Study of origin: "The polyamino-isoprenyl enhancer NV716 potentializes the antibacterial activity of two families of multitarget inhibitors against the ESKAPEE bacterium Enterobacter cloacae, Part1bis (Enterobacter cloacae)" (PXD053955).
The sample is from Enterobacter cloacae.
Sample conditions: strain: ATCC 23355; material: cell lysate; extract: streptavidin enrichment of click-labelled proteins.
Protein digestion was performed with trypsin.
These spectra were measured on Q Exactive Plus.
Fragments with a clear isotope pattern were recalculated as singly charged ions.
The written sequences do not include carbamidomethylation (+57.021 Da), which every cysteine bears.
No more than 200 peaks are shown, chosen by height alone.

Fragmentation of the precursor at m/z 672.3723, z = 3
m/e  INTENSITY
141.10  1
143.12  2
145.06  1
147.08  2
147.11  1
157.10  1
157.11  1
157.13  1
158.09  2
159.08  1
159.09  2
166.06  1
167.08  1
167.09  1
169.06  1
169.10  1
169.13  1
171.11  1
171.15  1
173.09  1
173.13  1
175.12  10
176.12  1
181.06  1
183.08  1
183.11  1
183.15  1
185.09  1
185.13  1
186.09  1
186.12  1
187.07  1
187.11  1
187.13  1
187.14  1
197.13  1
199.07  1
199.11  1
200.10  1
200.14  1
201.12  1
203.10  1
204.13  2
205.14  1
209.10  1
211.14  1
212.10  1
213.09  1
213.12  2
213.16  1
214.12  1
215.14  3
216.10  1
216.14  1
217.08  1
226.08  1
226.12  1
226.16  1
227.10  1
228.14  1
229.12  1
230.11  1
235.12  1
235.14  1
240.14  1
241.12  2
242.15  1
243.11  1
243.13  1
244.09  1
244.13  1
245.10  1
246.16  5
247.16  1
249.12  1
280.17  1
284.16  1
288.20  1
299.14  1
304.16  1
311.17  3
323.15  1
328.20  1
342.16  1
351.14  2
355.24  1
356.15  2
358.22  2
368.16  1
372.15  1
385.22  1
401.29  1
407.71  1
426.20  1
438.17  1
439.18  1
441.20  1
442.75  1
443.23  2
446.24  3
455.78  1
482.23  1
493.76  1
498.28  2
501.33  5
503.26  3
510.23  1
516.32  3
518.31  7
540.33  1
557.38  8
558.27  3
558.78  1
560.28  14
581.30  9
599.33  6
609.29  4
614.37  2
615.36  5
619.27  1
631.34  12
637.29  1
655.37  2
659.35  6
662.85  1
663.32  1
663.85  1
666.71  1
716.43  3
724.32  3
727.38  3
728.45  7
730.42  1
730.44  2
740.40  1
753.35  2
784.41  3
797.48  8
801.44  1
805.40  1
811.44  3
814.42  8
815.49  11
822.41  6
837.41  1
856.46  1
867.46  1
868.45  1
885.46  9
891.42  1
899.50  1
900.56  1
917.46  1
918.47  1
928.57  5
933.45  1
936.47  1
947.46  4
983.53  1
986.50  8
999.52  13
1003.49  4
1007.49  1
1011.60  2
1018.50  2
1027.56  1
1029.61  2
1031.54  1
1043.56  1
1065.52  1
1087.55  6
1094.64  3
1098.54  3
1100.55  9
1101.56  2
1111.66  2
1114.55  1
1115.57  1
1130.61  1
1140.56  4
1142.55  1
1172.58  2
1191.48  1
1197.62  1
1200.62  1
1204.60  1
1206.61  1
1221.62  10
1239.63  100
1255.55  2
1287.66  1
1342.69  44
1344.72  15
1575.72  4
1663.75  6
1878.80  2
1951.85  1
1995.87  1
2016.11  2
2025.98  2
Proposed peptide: RVVYPLSLTTASQTVSHR, 99%
PTMs: none; Calculated mass: 2014.0960 Da; Explained intensity: 19%; Protein: 2-octaprenyl-6-methoxyphenyl hydroxylase (ubiH, A0A7H8UD48); Measured neutral mass: 2014.095 Da
Fragment annotation: 175.12 -> y1; 498.28 -> y4; 599.33 -> y5; 727.38 -> y6; 814.42 -> y7; 407.71 -> y7^2; 885.46 -> y8; 443.23 -> y8^2; 986.50 -> y9; 493.76 -> y9^2; 1087.55 -> y10; 1200.62 -> y11; 1287.66 -> y12; 355.24 -> b3; 518.31 -> b4; 615.36 -> b5; 728.45 -> b6; 815.49 -> b7; 928.57 -> b8; 1029.61 -> b9; 157.11 -> y1-18; 158.09 -> y1-17; 740.40 -> y14-18^2; 797.48 -> b7-18; 455.78 -> b8-18^2; 1011.60 -> b9-18; 666.71 -> p-17^3; 176.12 -> y1 iso1